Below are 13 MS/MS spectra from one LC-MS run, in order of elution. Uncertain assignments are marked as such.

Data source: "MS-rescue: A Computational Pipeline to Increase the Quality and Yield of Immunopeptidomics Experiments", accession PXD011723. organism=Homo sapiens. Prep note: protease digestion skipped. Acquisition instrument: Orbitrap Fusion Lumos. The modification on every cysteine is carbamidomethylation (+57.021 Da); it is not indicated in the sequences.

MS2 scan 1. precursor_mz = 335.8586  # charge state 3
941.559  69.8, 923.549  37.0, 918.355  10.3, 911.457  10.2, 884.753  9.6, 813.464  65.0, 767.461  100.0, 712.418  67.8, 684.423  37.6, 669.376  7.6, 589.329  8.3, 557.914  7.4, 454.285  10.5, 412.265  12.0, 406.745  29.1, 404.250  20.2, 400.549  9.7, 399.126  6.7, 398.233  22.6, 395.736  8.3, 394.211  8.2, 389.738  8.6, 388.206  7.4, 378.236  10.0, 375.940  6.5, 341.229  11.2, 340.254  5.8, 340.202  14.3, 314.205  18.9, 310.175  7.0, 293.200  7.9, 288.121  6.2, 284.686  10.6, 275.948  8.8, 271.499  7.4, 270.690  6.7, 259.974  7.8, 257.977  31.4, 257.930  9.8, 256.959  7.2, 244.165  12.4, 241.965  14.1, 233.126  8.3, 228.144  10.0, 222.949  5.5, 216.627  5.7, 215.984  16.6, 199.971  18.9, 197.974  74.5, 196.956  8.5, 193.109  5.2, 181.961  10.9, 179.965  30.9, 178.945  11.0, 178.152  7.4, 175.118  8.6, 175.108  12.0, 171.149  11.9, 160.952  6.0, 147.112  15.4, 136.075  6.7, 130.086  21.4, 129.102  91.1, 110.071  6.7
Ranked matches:
  RALARSGM[Oxidation]K (confidence 0.90)
Modified residues: oxidation on M8
Marked peaks:
ion	m/z
y1	147.112
b2	228.144
b3	341.229
b4	412.265
b5^2	284.686
b7	712.418
y1-18	129.102
y1-17	130.086
a7	684.423

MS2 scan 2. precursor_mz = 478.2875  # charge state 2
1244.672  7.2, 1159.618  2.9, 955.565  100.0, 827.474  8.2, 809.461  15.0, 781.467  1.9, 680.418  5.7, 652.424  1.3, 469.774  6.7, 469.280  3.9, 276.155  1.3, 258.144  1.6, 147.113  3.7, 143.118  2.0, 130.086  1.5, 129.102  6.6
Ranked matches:
  KARGPGLEK (confidence 0.90)
Modified residues: none
Marked peaks:
ion	m/z
y1	147.113
y2	276.155
y8	827.474
b7	680.418
b8	809.461
y1-18	129.102
y1-17	130.086
y2-18	258.144
a7	652.424
a8	781.467
precursor-18^2	469.280
precursor-17^2	469.774
precursor	955.565

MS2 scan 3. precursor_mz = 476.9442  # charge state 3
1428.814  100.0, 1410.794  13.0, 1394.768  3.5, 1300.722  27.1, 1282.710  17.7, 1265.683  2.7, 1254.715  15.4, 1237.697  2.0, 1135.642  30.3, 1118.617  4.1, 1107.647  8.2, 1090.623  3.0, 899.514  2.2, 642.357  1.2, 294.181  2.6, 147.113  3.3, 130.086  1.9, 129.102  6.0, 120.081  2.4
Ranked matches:
  KSRGSNLRVHFK (confidence 0.90)
Modified residues: none
Marked peaks:
ion	m/z
y1	147.113
y2	294.181
y11	1300.722
b8	899.514
b10	1135.642
b11	1282.710
y1-18	129.102
y1-17	130.086
b10-17	1118.617
b11-17	1265.683
a10	1107.647
a11	1254.715
precursor	1428.814
F immonium	120.081

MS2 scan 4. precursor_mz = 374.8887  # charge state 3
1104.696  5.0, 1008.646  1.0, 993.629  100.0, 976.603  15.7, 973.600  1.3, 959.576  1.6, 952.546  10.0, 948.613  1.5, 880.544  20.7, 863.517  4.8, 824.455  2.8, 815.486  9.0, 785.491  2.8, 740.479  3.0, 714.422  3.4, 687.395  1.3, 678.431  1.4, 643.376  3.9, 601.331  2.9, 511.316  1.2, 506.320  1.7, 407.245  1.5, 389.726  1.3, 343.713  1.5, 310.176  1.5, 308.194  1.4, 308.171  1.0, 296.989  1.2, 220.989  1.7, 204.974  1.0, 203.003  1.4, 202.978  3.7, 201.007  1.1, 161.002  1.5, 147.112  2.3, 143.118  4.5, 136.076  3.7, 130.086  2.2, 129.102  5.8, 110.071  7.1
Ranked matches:
  GLHHRLVYK (confidence 0.99)
Modified residues: none
Marked peaks:
ion	m/z
y1	147.112
y2	310.176
y5	678.431
y6	815.486
y7	952.546
b3	308.171
b5	601.331
b7^2	407.245
y1-18	129.102
y1-17	130.086
a2	143.118
int HRLV	506.320
H immonium	110.071
Y immonium	136.076

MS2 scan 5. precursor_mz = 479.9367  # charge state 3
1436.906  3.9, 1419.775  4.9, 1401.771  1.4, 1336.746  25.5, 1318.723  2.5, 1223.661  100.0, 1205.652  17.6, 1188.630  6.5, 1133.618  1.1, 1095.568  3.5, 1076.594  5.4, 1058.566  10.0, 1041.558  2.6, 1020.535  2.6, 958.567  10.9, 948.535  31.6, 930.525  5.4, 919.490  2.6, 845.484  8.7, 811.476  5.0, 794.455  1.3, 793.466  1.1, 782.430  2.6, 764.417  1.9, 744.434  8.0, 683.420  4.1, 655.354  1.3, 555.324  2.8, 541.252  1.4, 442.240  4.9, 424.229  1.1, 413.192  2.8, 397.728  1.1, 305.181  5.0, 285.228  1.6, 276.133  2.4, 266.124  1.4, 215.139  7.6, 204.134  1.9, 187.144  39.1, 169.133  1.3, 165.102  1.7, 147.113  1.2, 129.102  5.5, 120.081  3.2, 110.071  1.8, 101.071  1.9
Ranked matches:
  TLFQHQKIHTGK (confidence 0.99)
Modified residues: none
Marked peaks:
ion	m/z
y1	147.113
y2	204.134
y3	305.181
y4	442.240
y5	555.324
y6	683.420
y7	811.476
y8	948.535
y9	1076.594
y10	1223.661
y11	1336.746
b2	215.139
b9	1133.618
y1-18	129.102
y4-18	424.229
y7-18	793.466
y7-17	794.455
y7-17^2	397.728
y8-18	930.525
y10-18	1205.652
y11-18	1318.723
a2	187.144
int QH	266.124
int FQ	276.133
int FQH	413.192
int FQHQ	541.252
Q immonium	101.071
H immonium	110.071
F immonium	120.081

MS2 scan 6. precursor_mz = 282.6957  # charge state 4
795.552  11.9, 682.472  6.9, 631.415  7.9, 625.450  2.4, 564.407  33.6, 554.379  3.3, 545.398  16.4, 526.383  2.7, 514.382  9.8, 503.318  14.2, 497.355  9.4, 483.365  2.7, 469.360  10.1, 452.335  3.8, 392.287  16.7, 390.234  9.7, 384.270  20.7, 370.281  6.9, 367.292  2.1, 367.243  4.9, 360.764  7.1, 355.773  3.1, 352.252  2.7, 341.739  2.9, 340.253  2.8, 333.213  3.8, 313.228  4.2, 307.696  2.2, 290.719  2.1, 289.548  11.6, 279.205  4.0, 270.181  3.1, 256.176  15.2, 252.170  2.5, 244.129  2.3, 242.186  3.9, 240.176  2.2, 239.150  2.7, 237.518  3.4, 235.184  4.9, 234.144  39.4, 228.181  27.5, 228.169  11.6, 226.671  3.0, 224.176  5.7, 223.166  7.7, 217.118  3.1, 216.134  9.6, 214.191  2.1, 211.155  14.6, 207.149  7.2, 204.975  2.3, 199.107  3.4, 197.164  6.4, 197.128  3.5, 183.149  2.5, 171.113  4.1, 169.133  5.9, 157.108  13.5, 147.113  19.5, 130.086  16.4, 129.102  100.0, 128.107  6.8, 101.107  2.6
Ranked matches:
  RVKIKLGVSK (confidence 0.99)
Modified residues: none
Marked peaks:
ion	m/z
y1	147.113
y2	234.144
y3	333.213
y4	390.234
y5	503.318
y6	631.415
b2	256.176
b3	384.270
b4	497.355
b5	625.450
b5^2	313.228
b7	795.552
y1-18	129.102
y1-17	130.086
y2-18	216.134
y2-17	217.118
y6-17^2	307.696
b2-17	239.150
b3-17	367.243
b4-18^2	240.176
b6-18^2	360.764
a2	228.181
a4	469.360
int GVS	244.129
int LGV	270.181
int KIK	370.281
int KIKL	483.365
K immonium	101.107

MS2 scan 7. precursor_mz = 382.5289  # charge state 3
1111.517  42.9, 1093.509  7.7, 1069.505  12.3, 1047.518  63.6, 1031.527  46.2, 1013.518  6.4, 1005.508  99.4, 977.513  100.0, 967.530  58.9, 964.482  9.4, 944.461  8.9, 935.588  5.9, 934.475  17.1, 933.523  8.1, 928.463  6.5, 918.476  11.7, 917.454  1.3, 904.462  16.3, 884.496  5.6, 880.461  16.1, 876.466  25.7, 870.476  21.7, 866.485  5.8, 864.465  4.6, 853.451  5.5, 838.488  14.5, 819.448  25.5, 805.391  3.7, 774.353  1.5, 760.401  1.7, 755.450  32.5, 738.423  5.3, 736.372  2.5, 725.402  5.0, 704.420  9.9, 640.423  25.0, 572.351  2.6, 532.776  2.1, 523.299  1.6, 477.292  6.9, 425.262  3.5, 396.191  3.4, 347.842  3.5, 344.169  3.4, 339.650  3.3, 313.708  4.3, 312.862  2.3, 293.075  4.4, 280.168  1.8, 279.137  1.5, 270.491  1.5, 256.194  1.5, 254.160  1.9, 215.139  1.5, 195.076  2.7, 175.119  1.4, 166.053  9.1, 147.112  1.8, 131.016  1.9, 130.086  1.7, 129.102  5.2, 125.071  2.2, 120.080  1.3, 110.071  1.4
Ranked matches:
  NPDDRRIIM[Oxidation] (confidence 0.90)
Modified residues: oxidation on M9
Marked peaks:
ion	m/z
y1	166.053
y2	279.137
y5	704.420
y6	819.448
y7	934.475
y8	1031.527
y2-64	215.139
y5-64	640.423
y6-64	755.450
y7-64	870.476
y7-17	917.454
y8-64	967.530
y8-18	1013.518
b2-17	195.076

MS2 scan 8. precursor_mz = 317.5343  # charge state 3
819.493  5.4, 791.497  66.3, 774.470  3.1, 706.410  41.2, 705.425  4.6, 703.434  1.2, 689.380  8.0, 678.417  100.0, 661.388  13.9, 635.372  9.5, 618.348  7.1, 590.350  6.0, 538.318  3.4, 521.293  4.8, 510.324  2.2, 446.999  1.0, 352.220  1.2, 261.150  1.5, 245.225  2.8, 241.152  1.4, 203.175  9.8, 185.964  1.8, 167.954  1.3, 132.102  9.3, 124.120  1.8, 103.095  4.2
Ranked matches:
  APRRGPALL (confidence 0.80)
  GPRARPALL (confidence 0.20)
Marked peaks (top candidate):
ion	m/z
y1	132.102
b4^2	241.152
b5	538.318
b6	635.372
b7	706.410
b8	819.493
b5-17	521.293
b5-17^2	261.150
b6-17	618.348
b7-17	689.380
a5	510.324
a7	678.417
a8	791.497

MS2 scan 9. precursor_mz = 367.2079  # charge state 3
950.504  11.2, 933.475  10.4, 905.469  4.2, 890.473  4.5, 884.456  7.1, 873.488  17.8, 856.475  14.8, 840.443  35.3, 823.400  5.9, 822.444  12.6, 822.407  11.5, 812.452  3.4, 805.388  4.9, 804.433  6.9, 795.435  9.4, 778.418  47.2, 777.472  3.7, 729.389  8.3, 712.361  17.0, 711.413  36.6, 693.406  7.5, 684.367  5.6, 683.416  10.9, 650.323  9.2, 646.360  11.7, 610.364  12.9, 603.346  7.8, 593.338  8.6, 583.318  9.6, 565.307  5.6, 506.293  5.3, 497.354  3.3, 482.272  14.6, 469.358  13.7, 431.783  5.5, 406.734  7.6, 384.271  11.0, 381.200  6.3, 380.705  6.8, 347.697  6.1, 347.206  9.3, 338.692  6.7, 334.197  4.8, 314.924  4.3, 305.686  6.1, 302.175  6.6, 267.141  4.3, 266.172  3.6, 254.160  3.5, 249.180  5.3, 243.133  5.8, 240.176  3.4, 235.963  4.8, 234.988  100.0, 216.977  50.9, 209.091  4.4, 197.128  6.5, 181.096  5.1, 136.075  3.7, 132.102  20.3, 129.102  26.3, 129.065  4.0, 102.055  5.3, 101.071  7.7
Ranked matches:
  KPRLDTEQL (confidence 0.99)
Modified residues: none
Marked peaks:
ion	m/z
y1	132.102
b5	610.364
b5^2	305.686
b6	711.413
y2-17	243.133
b5-17	593.338
b6-18	693.406
b6-18^2	347.206
b6-17^2	347.697
b7-18	822.444
b8-18	950.504
a6	683.416
int PRLD	482.272
int PRLDT	583.318
int PRLDTE	712.361
Q immonium	101.071
E immonium	102.055

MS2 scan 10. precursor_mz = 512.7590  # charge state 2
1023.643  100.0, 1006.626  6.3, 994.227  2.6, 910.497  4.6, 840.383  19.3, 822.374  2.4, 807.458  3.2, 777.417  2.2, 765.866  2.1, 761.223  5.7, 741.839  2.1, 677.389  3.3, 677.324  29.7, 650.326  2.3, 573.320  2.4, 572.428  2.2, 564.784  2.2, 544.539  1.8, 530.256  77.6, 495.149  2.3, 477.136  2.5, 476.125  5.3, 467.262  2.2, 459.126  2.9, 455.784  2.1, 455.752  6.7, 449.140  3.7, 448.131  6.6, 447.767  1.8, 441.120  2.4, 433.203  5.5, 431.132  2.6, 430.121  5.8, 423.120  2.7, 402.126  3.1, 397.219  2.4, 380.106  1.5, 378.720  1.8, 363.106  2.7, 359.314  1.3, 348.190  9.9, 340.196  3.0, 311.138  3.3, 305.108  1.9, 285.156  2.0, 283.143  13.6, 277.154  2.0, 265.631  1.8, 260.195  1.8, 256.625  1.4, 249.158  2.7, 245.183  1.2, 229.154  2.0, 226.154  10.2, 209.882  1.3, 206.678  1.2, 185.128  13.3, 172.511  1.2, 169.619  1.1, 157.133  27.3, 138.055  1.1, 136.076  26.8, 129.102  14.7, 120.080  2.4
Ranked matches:
  ALYFPKNGD (confidence 0.99)
Modified residues: none
Marked peaks:
ion	m/z
y3	305.108
y4	433.203
y5	530.256
y5^2	265.631
y6	677.324
y7	840.383
b2	185.128
b3	348.190
y5-18^2	256.625
y7-18	822.374
a2	157.133
int PK	226.154
int LY-28	249.158
int LY	277.154
int YF-28	283.143
int YF	311.138
int PKN	340.196
int PKNG	397.219
F immonium	120.080
Y immonium	136.076

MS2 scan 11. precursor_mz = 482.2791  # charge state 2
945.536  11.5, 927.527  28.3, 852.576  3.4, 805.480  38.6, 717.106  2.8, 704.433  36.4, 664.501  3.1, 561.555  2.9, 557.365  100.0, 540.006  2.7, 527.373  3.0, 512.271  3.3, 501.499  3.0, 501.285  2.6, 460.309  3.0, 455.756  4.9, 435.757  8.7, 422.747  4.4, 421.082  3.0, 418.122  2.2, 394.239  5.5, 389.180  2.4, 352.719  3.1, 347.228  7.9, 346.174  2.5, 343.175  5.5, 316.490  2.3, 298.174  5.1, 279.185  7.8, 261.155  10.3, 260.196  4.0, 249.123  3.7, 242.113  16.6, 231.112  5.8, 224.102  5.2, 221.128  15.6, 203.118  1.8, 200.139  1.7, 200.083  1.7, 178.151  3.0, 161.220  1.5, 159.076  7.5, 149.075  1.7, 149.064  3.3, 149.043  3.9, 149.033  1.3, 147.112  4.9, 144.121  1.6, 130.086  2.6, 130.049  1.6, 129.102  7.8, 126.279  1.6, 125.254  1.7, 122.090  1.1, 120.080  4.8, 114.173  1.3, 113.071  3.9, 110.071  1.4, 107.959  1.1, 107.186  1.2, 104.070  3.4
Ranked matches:
  GTTFPLSLK (confidence 0.99)
Modified residues: none
Marked peaks:
ion	m/z
y1	147.112
y2	260.196
y3	347.228
y4	460.309
y5	557.365
y5^2	279.185
y6	704.433
y6^2	352.719
y7	805.480
b2	159.076
y1-18	129.102
y1-17	130.086
y7-18^2	394.239
b3-18	242.113
b4-18	389.180
int TF-28	221.128
int TF-18	231.112
int TF	249.123
int PLS	298.174
int TFP	346.174
F immonium	120.080

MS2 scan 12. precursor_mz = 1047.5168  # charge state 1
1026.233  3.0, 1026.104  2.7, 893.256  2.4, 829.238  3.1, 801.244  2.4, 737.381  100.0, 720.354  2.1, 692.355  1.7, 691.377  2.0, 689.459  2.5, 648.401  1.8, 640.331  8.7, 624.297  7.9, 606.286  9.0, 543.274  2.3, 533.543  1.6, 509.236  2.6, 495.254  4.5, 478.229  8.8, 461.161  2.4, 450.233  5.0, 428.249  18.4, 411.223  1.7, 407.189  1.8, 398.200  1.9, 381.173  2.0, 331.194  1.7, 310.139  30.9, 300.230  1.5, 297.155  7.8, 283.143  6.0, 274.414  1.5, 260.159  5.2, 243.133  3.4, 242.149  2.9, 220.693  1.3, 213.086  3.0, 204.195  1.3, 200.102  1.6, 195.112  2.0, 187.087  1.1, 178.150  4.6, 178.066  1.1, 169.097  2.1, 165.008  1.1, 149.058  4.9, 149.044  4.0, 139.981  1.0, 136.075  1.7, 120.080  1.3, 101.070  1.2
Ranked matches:
  FYPPDPAQL (confidence 0.99)
Modified residues: none
Marked peaks:
ion	m/z
y2	260.159
y3	331.194
y4	428.249
y5	543.274
y6	640.331
y7	737.381
y2-18	242.149
y4-17	411.223
y7-17	720.354
a2	283.143
int PA	169.097
int PP	195.112
int AQ	200.102
int PD	213.086
int PAQ	297.155
int PPD	310.139
int PDPA	381.173
int PPDP	407.189
int PPDPA	478.229
int PDPAQ	509.236
int PPDPAQ	606.286
Q immonium	101.070
F immonium	120.080
Y immonium	136.075

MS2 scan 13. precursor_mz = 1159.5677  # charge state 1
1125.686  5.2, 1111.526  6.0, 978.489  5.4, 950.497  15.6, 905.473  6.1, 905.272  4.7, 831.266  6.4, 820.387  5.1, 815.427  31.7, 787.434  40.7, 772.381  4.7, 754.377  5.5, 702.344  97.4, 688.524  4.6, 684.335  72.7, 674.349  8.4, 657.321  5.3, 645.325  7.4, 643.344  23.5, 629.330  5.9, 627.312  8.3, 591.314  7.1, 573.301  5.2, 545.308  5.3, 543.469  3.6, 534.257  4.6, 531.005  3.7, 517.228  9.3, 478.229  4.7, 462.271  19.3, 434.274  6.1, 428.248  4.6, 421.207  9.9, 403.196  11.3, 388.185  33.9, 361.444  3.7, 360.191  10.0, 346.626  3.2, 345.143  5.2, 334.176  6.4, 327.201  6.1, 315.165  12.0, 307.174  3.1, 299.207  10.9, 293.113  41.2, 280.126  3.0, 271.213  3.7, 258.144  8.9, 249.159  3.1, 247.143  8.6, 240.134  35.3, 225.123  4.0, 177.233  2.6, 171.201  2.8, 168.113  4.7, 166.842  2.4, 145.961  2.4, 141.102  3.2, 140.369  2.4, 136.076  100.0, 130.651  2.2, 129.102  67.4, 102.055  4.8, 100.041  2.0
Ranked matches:
  [Gln->pyro-Glu]-QLYEKGLYY (confidence 0.99)
Modified residues: cyclisation to pyroglutamate on the N-terminus
Marked peaks:
ion	m/z
y2	345.143
y5	643.344
y6	772.381
b2	225.123
b3	388.185
b4	517.228
b5	645.325
b6	702.344
b7	815.427
b8	978.489
y6-18	754.377
b5-18	627.312
b6-18	684.335
a3	360.191
a6	674.349
a7	787.434
a8	950.497
int EK-18	240.134
int EK	258.144
int YE	293.113
int KGL	299.207
int EKG	315.165
int GLY	334.176
int YEK-18	403.196
int YEK	421.207
int EKGL	428.248
int KGLY	462.271
int YEKG	478.229
E immonium	102.055
Y immonium	136.076